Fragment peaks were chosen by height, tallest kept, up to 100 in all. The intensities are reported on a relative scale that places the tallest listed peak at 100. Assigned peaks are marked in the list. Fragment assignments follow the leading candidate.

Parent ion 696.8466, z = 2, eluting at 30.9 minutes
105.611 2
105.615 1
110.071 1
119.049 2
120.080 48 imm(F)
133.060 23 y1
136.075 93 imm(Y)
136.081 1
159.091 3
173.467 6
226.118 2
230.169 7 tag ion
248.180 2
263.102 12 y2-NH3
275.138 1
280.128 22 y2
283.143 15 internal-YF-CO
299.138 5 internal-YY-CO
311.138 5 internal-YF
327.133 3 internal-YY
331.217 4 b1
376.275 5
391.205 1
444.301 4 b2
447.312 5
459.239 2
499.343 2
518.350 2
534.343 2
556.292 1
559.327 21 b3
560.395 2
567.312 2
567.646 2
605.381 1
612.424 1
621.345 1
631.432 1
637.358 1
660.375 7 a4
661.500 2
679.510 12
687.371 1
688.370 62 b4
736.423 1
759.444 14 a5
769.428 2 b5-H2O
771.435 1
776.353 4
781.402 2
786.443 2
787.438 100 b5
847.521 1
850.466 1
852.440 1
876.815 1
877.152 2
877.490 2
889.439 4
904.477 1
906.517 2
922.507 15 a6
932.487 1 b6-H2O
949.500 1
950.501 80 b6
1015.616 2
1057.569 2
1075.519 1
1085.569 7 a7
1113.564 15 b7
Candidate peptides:
- [TMT6plex]-TLDEVYYFN	0.99
Monoisotopic mass: 1391.6812 Da
Error: -1.8 ppm
Intensity explained: 85%
Backbone bonds with an ion: 8 of 8
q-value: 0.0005
Taxon: Chaetomium thermophilum

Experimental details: Sample from Thermochaetoides thermophila. The sample: strain: CGMCC 3.17990; material: mycelium; medium: CCM medium; time: 3 days growth; temperature: 30, 50 and 55 °C mixed in one TMT set; fraction: 11. Enzyme used for proteolysis: trypsin. The measurements used Q Exactive Plus as the mass spectrometer and HCD for fragmentation.